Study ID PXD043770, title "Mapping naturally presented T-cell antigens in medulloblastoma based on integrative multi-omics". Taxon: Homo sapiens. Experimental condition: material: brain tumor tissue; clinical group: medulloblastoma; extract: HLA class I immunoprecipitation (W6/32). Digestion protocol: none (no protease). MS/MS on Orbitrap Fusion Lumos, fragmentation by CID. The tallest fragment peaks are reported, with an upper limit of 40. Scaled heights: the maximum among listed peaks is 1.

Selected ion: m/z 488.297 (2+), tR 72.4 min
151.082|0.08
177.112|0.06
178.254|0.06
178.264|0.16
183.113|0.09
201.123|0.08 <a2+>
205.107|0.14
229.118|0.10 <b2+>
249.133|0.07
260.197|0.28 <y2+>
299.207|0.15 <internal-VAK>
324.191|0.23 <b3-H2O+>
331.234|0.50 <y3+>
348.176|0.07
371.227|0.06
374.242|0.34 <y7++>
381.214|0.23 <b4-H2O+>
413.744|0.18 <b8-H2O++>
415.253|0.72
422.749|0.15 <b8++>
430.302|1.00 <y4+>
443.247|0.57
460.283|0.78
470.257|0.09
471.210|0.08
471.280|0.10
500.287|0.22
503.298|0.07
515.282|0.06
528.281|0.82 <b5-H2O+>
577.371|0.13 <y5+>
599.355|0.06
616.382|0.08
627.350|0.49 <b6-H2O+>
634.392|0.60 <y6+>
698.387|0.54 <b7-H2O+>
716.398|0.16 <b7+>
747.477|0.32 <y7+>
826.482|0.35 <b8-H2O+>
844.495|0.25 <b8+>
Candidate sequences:
1. EVLGFVAKL	secure
Modifications: none; Formula: C47H78N10O12; Calculated mass: 974.5801 Da; Share of listed intensity explained: 66%; Bonds covered: 7 of 8; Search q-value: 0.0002; Source protein: Melanoma-associated antigen F1 (MAGEF1, Q9HAY2); Location: 253-261; Species: Homo sapiens; Neutral mass: 974.579 Da; Order taken from the database: E1-V2